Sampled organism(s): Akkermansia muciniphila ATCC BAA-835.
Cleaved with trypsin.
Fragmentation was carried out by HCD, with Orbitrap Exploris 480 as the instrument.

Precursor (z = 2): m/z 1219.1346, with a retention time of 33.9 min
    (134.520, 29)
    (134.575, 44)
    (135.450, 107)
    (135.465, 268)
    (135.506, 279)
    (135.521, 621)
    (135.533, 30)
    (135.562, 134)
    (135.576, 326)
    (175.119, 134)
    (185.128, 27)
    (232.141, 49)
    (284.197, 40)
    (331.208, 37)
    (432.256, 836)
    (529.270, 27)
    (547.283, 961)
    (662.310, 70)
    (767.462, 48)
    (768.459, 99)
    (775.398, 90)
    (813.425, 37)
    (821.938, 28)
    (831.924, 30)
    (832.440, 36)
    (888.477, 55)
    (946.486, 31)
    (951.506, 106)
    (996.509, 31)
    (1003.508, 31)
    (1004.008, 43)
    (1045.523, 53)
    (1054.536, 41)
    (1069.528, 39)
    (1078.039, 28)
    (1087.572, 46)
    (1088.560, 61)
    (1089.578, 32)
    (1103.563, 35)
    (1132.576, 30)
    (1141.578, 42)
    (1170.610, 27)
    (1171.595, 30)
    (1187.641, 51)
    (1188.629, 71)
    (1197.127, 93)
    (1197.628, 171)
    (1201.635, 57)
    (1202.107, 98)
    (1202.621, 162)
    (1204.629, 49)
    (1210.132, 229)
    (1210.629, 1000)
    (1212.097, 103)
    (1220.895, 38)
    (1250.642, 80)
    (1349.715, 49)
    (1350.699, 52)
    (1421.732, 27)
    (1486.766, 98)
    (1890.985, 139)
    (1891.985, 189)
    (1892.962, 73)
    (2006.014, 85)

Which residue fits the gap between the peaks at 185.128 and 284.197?
The gap comes to 99.069. The residue that fits is valine (V), residue mass 99.068.

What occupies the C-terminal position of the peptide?
Residue: arginine (R).

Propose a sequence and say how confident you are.
LAVYFSNRHVYAQIIDDTVGR (prob. 99%)

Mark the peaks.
{"y(1)": 175.119, "b(2)": 185.128, "y(2)": 232.141, "b(3)": 284.197, "y(3)": 331.208, "y(4)": 432.256, "y(5)-18": 529.270, "y(5)": 547.283, "y(6)": 662.310, "y(7)": 775.398, "y(14)-17^2": 813.425, "y(14)^2": 821.938, "y(8)": 888.477, "b(8)": 951.506, "b(17)^2": 1003.508, "b(17)^2 isotope": 1004.008, "b(18)-17^2": 1045.523, "y(10)": 1087.572, "b(9)": 1088.560, "b(19)^2": 1103.563, "b(10)-17": 1170.610, "b(10)": 1187.641, "p-18^2": 1210.132, "p-17^2": 1210.629, "y(11)": 1250.642, "y(12)": 1349.715, "b(11)": 1350.699, "b(12)": 1421.732, "y(13)": 1486.766, "b(16)": 1890.985, "b(16) isotope": 1891.985, "b(17)": 2006.014}